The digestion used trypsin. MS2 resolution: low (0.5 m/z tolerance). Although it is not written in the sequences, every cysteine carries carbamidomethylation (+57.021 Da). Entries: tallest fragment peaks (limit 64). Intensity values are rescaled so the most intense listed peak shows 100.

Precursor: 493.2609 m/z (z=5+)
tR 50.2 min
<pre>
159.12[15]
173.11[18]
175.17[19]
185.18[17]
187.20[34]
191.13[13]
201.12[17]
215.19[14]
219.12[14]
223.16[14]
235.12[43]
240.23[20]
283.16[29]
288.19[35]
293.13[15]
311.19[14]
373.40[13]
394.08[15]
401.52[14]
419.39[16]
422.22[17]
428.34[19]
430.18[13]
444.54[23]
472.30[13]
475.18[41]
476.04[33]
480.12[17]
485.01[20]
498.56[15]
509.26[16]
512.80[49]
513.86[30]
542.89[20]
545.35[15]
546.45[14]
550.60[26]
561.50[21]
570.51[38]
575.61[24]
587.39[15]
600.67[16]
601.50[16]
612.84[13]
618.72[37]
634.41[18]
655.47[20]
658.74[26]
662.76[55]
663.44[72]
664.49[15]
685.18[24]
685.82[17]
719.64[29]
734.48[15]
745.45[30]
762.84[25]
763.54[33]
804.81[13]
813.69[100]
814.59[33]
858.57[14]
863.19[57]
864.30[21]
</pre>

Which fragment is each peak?
175.17 y1 +R; 288.19 y2 +L; 545.35 y4 +PC; 512.80 y7(2+) +WHR; 762.84 y12(2+); 813.69 y13(2+) +T; 863.19 y14(2+) +V; 618.72 y15(3+) +K; 419.39 b7(2+); 430.18 y3-18; 235.12 a2; 662.76 y10(2+) or b12(2+); 159.12 immonium W

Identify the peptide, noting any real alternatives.
#1 VYFAEKVTSLGKDWHRPCLR, probability 0.99

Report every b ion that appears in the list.
b7.